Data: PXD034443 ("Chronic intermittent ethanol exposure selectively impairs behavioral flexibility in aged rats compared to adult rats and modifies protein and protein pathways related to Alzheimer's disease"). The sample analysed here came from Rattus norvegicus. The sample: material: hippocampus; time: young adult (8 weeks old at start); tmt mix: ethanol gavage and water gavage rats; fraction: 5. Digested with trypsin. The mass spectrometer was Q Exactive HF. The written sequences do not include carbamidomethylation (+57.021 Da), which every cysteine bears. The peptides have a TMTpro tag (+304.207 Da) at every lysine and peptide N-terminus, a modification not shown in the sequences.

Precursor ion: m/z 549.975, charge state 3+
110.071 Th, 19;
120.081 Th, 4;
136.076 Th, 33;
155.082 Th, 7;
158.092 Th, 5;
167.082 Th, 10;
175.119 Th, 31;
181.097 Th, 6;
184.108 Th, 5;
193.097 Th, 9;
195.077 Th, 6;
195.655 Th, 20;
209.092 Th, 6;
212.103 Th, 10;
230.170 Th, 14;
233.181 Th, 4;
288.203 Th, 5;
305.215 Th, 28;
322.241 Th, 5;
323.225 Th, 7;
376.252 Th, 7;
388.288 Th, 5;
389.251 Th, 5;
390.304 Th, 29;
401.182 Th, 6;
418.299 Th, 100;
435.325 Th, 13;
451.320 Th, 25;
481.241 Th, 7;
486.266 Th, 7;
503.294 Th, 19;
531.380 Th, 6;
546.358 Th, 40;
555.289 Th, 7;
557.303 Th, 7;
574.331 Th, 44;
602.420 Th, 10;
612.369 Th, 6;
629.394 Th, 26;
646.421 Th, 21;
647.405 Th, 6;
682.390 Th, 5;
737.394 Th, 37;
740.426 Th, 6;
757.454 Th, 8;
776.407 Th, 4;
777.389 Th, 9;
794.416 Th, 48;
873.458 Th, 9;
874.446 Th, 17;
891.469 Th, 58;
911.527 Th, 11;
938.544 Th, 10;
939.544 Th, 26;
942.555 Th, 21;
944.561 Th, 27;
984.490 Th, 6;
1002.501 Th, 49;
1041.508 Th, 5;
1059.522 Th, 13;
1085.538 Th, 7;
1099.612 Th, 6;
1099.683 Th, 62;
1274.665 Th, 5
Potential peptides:
* IQT[Dehydrated]QPGYANTLR, 85%
Formula: C67[13C]7H119N19[15N]2O21 | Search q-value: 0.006 | Protein: Solute carrier family 25 member 3 (Slc25a3, P16036) | Protein positions: 184-195 | Taxon: Rattus norvegicus | Precursor neutral mass: 1646.903 Da | Stretches of unproven order: none
Identified fragments: 418.299 (b_1) | 891.469 (y_8) | 1002.501 (y_9-NH3) | 794.416 (y_7) | 574.331 (y_5) | 546.358 (b_2) | 737.394 (y_6) | 136.076 (immonium Y) | 175.119 (y_1) | 390.304 (a_1) | 305.215 (cleaved tag) | 629.394 (b_3) | 503.294 (y_4) | 874.446 (y_8-NH3) | 911.527 (b_6) | 212.103 (int QT[Dehydrated]) | 873.458 (y_8-H2O) | 777.389 (y_7-NH3) | 757.454 (b_4) | 557.303 (y_5-NH3) | 155.082 (int PG) | 1085.538 (y_10-NH3) | 486.266 (y_4-NH3) | 740.426 (b_4-NH3) | 612.369 (b_3-NH3) | 389.251 (y_3) | 288.203 (y_2) | 158.092 (y_1-NH3) | 184.108 (int QT[Dehydrated]-CO) | 776.407 (y_7-H2O)